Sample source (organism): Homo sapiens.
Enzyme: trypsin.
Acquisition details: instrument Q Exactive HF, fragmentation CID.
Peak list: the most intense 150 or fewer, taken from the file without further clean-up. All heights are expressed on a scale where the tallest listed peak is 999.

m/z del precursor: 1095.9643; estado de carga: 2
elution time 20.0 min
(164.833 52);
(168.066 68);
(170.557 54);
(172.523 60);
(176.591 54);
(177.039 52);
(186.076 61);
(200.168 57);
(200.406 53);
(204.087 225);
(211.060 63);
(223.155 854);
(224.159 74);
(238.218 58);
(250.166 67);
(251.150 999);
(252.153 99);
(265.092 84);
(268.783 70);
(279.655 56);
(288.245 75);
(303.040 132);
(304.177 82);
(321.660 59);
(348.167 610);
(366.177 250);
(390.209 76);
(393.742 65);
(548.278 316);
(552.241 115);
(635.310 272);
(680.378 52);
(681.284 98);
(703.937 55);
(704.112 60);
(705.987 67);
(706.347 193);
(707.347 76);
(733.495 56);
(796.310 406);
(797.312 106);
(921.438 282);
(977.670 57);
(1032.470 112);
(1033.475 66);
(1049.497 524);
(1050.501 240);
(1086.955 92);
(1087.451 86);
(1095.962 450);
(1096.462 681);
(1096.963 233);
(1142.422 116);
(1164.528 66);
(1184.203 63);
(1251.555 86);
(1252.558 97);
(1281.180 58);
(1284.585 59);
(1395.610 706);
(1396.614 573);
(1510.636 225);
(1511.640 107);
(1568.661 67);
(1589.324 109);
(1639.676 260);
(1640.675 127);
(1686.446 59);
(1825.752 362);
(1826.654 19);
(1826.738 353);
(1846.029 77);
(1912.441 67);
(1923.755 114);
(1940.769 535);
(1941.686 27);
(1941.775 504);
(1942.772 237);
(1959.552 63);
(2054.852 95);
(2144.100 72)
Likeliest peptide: HLDGEEDGSSDQSQASGTTGGR
Match confidence: confident
Modifications: none
Formula: C83H131N29O41
Explained intensity: 79%
Assignments:
390.209,y4
548.278,y6
635.310,y7
706.347,y8
921.438,y10
1049.497,y11
1164.528,y12
1251.555,y13
1395.610,y15
1510.636,y16
1639.676,y17
1825.752,y19
1940.769,y20
251.150,b2
366.177,b3
552.241,b5
681.284,b6
796.310,b7
1142.422,b11
1032.470,y11-NH3
1923.755,y20-NH3
348.167,b3-H2O
223.155,a2
1086.955,precursor-H2O++
1095.962,precursor++
224.159,a2 13C
252.153,b2 13C
707.347,y8 13C
797.312,b7 13C
1033.475,y11-NH3 13C
1050.501,y11 13C
1087.451,precursor-H2O++ 13C
1096.462,precursor++ 13C
1096.963,precursor++ 13C2
1252.558,y13 13C
1396.614,y15 13C
1511.640,y16 13C
1640.675,y17 13C
1941.775,y20 13C
1942.772,y20 13C2